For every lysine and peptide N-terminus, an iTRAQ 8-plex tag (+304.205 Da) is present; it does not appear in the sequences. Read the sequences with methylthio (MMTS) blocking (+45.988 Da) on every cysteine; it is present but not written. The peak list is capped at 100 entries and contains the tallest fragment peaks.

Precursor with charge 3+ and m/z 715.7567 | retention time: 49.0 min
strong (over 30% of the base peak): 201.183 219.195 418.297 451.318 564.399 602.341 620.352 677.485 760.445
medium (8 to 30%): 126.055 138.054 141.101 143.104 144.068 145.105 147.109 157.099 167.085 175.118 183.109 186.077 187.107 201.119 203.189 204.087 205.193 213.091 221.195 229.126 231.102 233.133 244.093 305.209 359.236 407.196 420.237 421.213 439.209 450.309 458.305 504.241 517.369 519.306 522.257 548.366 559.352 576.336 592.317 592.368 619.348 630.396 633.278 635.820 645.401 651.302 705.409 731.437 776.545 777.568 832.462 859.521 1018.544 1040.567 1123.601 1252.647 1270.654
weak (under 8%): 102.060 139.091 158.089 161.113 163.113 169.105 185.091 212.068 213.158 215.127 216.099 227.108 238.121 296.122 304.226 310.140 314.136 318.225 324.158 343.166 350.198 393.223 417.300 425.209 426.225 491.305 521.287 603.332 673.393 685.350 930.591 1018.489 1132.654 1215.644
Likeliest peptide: DVTPPPETEVVLIK (confidence 99%)
PTMs: only the fixed ones; Chemical formula: C84[13C]14H165N21[15N]2O29; Monoisotopic mass: 2144.2554 Da; Error: -3.3 ppm; Intensity explained: 31%; Observed mass: 2144.248 Da; Order taken from the database: P4-E7, T8-E9
Fragment ions:
m/z 305.209: intact tag
m/z 420.237: b1
m/z 451.318: y1
m/z 491.305: a2
m/z 519.306: b2
m/z 522.257: int PPPET
m/z 564.399: y2
m/z 592.368: a3
m/z 602.341: b3-H2O
m/z 620.352: b3
m/z 677.485: y3
m/z 776.545: y4
m/z 1040.567: b7
m/z 1123.601: b8-H2O
m/z 1252.647: b9-H2O
m/z 1270.654: b9

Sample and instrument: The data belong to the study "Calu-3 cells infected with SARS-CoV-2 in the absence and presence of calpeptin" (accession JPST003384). Material from Homo sapiens was analysed. Recorded for this sample: strain: Calu-3; material: cells. The proteins had been digested by trypsin. The mass spectrometer used for acquisition was TripleTOF 5600.